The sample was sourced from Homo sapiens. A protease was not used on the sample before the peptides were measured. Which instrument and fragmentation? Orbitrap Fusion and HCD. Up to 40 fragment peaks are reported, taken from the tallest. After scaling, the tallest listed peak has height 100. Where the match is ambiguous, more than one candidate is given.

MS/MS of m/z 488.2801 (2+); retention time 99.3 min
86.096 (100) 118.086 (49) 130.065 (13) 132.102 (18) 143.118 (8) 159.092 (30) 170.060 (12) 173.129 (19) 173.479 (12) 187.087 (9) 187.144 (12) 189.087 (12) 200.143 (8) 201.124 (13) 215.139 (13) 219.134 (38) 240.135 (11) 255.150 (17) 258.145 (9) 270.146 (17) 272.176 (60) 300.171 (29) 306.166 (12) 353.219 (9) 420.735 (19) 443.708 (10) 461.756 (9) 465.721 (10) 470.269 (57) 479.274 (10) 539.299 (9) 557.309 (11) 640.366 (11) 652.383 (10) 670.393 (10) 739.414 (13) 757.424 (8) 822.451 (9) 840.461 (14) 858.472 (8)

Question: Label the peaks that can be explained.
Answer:
y1 +V: 118.086
y2 +T: 219.134
y3 +S: 306.166
b2 +WI: 300.171
b5 +LGS: 557.309
b6 +I: 670.393
b7 +S: 757.424
b8 +T: 858.472
y2-H2O: 201.124
b5-H2O: 539.299
b6-H2O: 652.383
b7-H2O: 739.414
b8-H2O: 840.461
a2: 272.176
precursor-H2O++: 479.274
int. ST: 189.087
int. LGS-H2O: 240.135
int. LGS: 258.145
imm. L/I: 86.096
imm. W: 159.092

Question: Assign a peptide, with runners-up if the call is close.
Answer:
- WILGSISTV (confidence 99%)

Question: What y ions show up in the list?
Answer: y1, y2 and y3.

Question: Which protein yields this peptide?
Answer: Dolichol kinase (DOLK, Q9UPQ8), residues 505 to 513.